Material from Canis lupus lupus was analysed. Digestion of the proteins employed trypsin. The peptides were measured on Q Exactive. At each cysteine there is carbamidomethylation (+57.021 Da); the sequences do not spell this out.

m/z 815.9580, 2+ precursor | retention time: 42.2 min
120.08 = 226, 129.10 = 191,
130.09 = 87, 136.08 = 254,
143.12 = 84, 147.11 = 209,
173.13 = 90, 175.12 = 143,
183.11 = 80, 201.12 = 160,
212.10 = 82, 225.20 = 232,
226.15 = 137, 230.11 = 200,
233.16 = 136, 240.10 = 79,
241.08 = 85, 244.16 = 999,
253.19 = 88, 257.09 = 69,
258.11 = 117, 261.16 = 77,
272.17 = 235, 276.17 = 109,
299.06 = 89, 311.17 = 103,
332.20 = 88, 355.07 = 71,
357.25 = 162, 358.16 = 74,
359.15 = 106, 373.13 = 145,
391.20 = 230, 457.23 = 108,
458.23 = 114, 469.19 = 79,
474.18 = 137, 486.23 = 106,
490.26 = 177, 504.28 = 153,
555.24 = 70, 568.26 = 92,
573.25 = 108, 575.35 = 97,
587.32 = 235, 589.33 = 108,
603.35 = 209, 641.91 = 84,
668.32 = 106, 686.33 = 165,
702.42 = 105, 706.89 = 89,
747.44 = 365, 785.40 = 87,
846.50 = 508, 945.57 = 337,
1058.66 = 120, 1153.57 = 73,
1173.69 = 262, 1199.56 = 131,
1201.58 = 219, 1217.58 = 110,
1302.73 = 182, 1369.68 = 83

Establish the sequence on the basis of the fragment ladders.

From precursor m/z 815.9580 and charge 2+, the neutral mass comes to 1629.901 Da.

For the y series, read from the C-terminus and start from water plus a proton (19.018):
y1 147.11: +128.09 = K
y2 244.16: +97.05 = P
y3 357.25: +113.09 = L/I
y? 747.44: +390.19 = a stretch of undetermined residues
y? 846.50: +99.06 = V
y? 945.57: +99.07 = V
y? 1058.66: +113.09 = L/I
y? 1173.69: +115.03 = D
y? 1302.73: +129.04 = E
Delta mass, final y ion to intact peptide (MH+): 328.18 = a stretch of undetermined residues

Reading the b ions from the N-terminus, with a proton (1.007) as the start:
b2 201.12: +200.11 = perhaps L/I + S, or T + V (order unknown)
b4 458.23: +257.11 = perhaps A + W, or E + Q (order unknown)
b5 573.25: +115.02 = D
b6 686.33: +113.08 = L/I
b7 785.40: +99.07 = V

From b 201.12, y 1302.73 and the neutral mass: 128.07 = Q

Result: [gap 200.11]QEDLVV[gap 390.19]LPK, incomplete where a mass is shown. L is written for L/I.

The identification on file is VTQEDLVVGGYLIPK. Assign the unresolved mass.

VT weighs 200.116, for the gap of 200.11.
GGYL weighs 390.190, for the gap of 390.19.
Calculated mass 1629.898 Da; observed 1629.901 Da.

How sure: confident
Fragment assignments:
y1 147.11
y2 244.16
y3 357.25
y7 747.44
y8 846.50
y9 945.57
y10 1058.66
y11 1173.69
y12 1302.73
b2 201.12
b4 458.23
b5 573.25
b6 686.33
b7 785.40
y1-H2O 129.10
y1-NH3 130.09
y2-H2O 226.15
y13-H2O^2+ 706.89
b2-H2O 183.11
b3-H2O 311.17
b5-H2O 555.24
b6-H2O 668.32
a2 173.13
internal-TQ-H2O 212.10
internal-TQ 230.11
internal-QE-H2O 240.10
internal-QE 258.11
internal-EDL 358.16
internal-TQE 359.15
internal-QED 373.13
internal-GGYL 391.20
internal-EDLV 457.23
internal-TQED 474.18
imm Y 136.08